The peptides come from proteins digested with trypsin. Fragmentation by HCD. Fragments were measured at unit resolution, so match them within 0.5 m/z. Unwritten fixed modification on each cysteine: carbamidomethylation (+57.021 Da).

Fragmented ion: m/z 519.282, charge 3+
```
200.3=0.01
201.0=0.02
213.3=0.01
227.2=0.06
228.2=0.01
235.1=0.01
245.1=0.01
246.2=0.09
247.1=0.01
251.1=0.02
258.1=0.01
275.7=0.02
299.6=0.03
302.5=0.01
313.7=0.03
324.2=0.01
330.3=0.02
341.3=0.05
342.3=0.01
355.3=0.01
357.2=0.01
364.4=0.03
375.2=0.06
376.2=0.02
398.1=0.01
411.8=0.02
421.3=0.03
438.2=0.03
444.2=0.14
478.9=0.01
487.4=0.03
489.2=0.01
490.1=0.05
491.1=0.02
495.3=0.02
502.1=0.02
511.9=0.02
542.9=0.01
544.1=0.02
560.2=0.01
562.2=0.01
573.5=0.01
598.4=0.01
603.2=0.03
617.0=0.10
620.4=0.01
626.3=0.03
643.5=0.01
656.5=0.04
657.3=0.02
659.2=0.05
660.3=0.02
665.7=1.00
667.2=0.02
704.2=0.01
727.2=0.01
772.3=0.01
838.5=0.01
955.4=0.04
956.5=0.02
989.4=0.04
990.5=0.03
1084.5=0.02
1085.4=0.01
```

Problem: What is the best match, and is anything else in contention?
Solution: LIPSRPGMTLDEAR
Confidence in the match: almost certain, 99%

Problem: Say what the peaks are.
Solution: 227.2 b2; 246.2 y2; 375.2 y3; 376.2 y3 iso1; 444.2 y12(3+); 490.1 y4; 491.1 y4 iso1; 603.2 y5; 617.0 y11(2+); 665.7 y12(2+); 989.4 y9

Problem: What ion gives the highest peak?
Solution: The ion y12(2+) gives the peak at m/z 665.7; it corresponds to the last 12 residues (PSRPGMTLDEAR), charge 2+.

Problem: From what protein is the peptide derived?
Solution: DNA polymerase III subunit alpha (dnaE, O34623), residues 443 to 456.

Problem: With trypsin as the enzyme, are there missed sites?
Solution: None present.

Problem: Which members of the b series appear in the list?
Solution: b2.